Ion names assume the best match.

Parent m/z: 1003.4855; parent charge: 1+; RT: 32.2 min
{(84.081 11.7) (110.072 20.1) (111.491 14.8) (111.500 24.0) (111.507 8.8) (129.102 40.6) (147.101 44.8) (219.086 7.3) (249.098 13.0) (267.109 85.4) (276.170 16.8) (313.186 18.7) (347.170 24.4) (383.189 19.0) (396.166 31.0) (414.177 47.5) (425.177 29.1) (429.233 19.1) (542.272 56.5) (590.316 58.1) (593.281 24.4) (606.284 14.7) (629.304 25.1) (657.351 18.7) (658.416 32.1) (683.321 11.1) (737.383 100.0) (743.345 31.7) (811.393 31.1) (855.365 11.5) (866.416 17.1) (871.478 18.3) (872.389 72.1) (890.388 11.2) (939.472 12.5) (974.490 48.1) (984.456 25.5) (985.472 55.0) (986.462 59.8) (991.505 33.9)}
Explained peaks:
  590.316 y5
  737.383 y6
  267.109 b2
  414.177 b3
  542.272 b4
  629.304 b5
  743.345 b6
  872.389 b7
  855.365 b7-NH3
  985.472 p-H2O
  986.462 p-NH3
  276.170 FK internal
  84.081 immonium K-NH3
  110.072 immonium H
Candidates, best first:
* HEFKSNEL: 99%
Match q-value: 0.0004 | Species: Homo sapiens | Order not shown by the fragments: H1-E2

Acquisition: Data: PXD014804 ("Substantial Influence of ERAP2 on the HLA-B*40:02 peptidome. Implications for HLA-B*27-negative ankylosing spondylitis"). Origin (species): Homo sapiens. Sample details: strain: HMy2.C1R transfected with HLA-B*40:02; material: B lymphoblastoid cells; extract: HLA class I-bound peptides (W6/32 immunoaffinity, acid elution). Take into account that no protease digestion was applied to these peptides. Peptides were fragmented with HCD and the spectra were recorded on Q Exactive.